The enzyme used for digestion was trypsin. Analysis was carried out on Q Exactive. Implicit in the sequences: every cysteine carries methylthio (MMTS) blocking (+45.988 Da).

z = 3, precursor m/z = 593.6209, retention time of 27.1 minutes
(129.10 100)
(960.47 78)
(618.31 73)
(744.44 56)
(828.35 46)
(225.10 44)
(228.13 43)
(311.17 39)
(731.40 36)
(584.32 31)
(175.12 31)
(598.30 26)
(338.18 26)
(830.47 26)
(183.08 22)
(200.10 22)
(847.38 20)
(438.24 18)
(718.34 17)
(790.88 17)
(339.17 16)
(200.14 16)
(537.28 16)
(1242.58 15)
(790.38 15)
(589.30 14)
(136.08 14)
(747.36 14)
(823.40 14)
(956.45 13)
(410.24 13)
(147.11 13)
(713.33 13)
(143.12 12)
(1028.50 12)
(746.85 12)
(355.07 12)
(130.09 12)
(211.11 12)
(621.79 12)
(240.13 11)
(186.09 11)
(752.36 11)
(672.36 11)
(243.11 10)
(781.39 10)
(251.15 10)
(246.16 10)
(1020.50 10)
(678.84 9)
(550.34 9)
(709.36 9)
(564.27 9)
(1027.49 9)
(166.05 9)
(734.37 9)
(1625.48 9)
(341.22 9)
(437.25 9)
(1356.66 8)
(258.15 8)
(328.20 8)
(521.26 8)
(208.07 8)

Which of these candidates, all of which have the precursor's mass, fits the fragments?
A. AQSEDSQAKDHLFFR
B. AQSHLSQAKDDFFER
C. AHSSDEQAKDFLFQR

B - AQSHLSQAKDDFFER. Matched b and y ion counts: 4 for A, 14 for B and 1 for C.

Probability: 0.99
Ion assignments:
m/z 175.12: y(1)
m/z 183.08: b(2)-NH3
m/z 200.10: b(2)
m/z 328.20: int(QAK)
m/z 338.18: int(SHL)
m/z 537.28: b(5)
m/z 598.30: y(4)
m/z 621.79: y(10)²⁺
m/z 713.33: y(5)
m/z 734.37: b(7)-H2O
m/z 746.85: y(12)²⁺
m/z 747.36: y(12)²⁺ 13C
m/z 752.36: b(7)
m/z 781.39: y(13)-H2O²⁺
m/z 790.38: y(13)²⁺
m/z 790.88: y(13)²⁺ 13C
m/z 823.40: b(8)
m/z 828.35: y(6)
m/z 956.45: y(7)
m/z 1027.49: y(8)
m/z 1242.58: y(10)